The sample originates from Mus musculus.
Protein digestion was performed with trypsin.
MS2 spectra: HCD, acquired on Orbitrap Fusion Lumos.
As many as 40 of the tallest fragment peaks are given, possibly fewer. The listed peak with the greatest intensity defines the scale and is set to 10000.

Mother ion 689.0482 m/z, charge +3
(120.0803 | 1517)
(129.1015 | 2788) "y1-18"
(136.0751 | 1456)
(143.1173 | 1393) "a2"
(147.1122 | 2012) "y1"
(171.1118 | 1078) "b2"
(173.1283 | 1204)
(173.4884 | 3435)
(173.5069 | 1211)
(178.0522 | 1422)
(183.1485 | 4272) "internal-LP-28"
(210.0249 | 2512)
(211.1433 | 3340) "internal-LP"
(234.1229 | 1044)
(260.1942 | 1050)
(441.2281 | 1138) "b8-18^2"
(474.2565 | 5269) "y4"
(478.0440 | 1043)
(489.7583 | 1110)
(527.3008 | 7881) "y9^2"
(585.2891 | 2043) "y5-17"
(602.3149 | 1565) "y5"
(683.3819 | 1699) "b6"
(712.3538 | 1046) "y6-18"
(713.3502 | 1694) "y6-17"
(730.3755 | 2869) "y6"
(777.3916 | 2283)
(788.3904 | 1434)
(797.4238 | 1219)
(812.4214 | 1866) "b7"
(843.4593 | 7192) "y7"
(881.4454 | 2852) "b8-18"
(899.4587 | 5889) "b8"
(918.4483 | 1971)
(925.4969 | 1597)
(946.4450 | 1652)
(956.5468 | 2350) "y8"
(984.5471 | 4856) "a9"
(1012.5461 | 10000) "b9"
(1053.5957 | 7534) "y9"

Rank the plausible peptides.
GLDRLQESLPILQQPTEK
P(correct): 99%

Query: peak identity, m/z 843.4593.
m/z 843.4593 is y7: the last 7 residues (LQQPTEK), charge 1+.